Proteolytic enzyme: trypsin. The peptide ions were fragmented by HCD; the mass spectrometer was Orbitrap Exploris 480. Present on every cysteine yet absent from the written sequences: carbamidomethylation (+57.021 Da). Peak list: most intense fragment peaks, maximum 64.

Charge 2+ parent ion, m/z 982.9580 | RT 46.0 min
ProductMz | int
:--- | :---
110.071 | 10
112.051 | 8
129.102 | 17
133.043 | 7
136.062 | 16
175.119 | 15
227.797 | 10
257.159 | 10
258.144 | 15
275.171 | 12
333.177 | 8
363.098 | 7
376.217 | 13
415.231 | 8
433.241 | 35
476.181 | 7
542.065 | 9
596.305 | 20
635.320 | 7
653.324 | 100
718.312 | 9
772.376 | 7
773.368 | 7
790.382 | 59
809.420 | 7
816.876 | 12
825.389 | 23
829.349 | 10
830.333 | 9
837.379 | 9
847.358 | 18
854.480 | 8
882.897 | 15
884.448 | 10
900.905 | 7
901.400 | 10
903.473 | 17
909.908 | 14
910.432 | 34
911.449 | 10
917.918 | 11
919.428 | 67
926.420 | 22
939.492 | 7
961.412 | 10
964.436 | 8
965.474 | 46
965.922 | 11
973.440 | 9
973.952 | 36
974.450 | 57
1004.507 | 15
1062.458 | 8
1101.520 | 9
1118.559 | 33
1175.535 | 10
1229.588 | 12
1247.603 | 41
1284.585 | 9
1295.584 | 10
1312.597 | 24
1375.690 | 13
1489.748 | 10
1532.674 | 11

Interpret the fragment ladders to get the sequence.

The precursor at m/z 982.9580 with charge 2+ has a neutral mass of 1963.901 Da.

The y ions, taken from the C-terminus, build up from water plus a proton (19.018):
y2 275.171: +256.153 = a gap consistent with K + Q
y3 376.217: +101.046 = T
y4 433.241: +57.024 = G
y5 596.305: +163.064 = Y
y6 653.324: +57.019 = G
y7 790.382: +137.058 = H
y8 903.473: +113.091 = L/I
y9 1004.507: +101.034 = T
y10 1118.559: +114.052 = N
y11 1247.603: +129.044 = E
y12 1375.690: +128.087 = K
y13 1489.748: +114.058 = N
From the last y ion to the whole peptide (MH+): 475.16 = an unassigned stretch

b series read N-terminus first; origin at a proton (1.007):
b? 476.181: +475.174 = an unassigned stretch
b? 718.312: +242.131 = a gap consistent with E + L/I, or K + N
b? 847.358: +129.046 = E
b? 961.412: +114.054 = N
b? 1062.458: +101.046 = T
b? 1175.535: +113.077 = L/I
b? 1312.597: +137.062 = H
b? 1532.674: +220.077 = a gap consistent with G + Y

Sequence with mass gaps: (475.174 Da)NKENTLHGYGT(256.153 Da). Read L as L or I.

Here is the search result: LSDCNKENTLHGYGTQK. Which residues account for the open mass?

LSDC[+57.0215] weighs 475.174, for the gap of 475.174.
QK weighs 256.154, for the gap of 256.153.
The peptide's calculated mass is 1963.906 Da.

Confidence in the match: almost certain
Interpreted peaks: 110.071 (H immonium) | 129.102 (y1-H2O) | 133.043 (C(cam) immonium) | 257.159 (y2-H2O) | 258.144 (y2-NH3) | 275.171 (y2) | 363.098 (SDC internal) | 376.217 (y3) | 415.231 (y4-H2O) | 433.241 (y4) | 476.181 (b4) | 596.305 (y5) | 635.320 (y6-H2O) | 653.324 (y6) | 718.312 (b6) | 772.376 (y7-H2O) | 773.368 (y7-NH3) | 790.382 (y7) | 816.876 (y14-NH3++) | 825.389 (y14++) | 829.349 (b7-H2O) | 830.333 (b7-NH3) | 847.358 (b7) | 882.897 (y15++) | 900.905 (b16-H2O++) | 901.400 (b16-NH3++) | 903.473 (y8) | 909.908 (b16++) | 926.420 (y16++) | 961.412 (b8) | 973.952 (precursor-H2O++) | 974.450 (precursor-NH3++) | 1004.507 (y9) | 1062.458 (b9) | 1101.520 (y10-NH3) | 1118.559 (y10) | 1175.535 (b10) | 1229.588 (y11-H2O) | 1247.603 (y11) | 1295.584 (b11-NH3) | 1312.597 (b11) | 1375.690 (y12) | 1489.748 (y13) | 1532.674 (b13)